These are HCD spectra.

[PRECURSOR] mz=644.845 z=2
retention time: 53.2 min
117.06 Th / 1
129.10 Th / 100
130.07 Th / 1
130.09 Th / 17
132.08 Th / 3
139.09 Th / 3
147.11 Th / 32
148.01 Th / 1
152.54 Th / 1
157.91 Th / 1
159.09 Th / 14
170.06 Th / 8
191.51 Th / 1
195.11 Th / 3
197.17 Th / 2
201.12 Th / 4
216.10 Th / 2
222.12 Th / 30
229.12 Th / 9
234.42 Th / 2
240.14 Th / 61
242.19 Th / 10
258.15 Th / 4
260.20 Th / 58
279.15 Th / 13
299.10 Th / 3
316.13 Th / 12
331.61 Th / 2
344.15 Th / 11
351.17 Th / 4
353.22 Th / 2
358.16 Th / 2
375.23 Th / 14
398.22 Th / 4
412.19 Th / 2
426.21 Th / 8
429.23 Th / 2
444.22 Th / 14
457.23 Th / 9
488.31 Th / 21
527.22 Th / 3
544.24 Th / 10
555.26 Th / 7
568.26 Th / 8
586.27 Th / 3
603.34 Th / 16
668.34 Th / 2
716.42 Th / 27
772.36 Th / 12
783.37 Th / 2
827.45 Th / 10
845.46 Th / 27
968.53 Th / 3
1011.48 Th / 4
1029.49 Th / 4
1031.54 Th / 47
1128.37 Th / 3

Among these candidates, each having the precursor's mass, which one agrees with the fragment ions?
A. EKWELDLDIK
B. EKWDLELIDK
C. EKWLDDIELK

Best fit: A

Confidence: 99%
Ion assignments: 129.10 (y1-H2O), 130.09 (y1-NH3), 147.11 (y1), 159.09 (imm. W), 201.12 (internal LD-CO), 229.12 (internal LD), 240.14 (b2-H2O), 242.19 (y2-H2O), 258.15 (b2), 260.20 (y2), 316.13 (internal WE), 344.15 (internal DLD), 358.16 (internal ELD), 375.23 (y3), 426.21 (b3-H2O), 444.22 (b3), 457.23 (internal LDLD), 488.31 (y4), 544.24 (internal WELD), 555.26 (b4-H2O), 603.34 (y5), 668.34 (b5-H2O), 716.42 (y6), 783.37 (b6-H2O), 827.45 (y7-H2O), 845.46 (y7), 1011.48 (b8-H2O), 1029.49 (b8), 1031.54 (y8)